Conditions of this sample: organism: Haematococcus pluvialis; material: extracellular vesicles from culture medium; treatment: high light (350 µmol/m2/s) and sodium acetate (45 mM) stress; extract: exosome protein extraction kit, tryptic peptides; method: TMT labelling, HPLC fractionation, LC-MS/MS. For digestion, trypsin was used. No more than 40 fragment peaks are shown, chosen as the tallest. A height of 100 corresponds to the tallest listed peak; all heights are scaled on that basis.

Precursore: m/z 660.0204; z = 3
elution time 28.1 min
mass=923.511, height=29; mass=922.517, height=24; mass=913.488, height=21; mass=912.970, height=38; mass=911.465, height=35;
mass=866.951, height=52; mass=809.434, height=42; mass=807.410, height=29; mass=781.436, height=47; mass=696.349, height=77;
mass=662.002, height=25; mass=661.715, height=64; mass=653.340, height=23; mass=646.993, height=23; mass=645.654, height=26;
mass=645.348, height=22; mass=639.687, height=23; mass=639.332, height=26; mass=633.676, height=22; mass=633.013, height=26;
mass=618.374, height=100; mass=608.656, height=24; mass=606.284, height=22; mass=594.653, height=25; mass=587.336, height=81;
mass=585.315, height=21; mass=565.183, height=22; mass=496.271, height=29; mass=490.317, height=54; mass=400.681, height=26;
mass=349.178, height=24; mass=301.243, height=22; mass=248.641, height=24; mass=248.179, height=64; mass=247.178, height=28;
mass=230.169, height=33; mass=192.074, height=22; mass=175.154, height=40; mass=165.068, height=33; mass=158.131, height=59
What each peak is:
cleaved tag: 230.169
b2 2+: 248.641
y2: 490.317
b2: 496.271
y7 2+: 585.315
y3: 618.374
b4: 696.349
y4: 781.436
b5: 809.434
b6: 922.517
Interpretation: [TMT6plex]-EHAELLM[Oxidation]QYQNK[TMT6plex]
Assignment confidence: 0.99
Alternatives: -
Modified residues: a TMT 6/10/11-plex tag on the N-terminus, oxidation on M7 and a TMT 6/10/11-plex tag on K12
Calculated monoisotopic mass: 1977.0395 Da
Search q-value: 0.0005
From protein: Ferritin (HaLaN_13617, A0A699Z3B0)
Residues: 75-86
Order not fixed by the main ion series: E1-H2, A3-E4, M7-Q8, N11-K12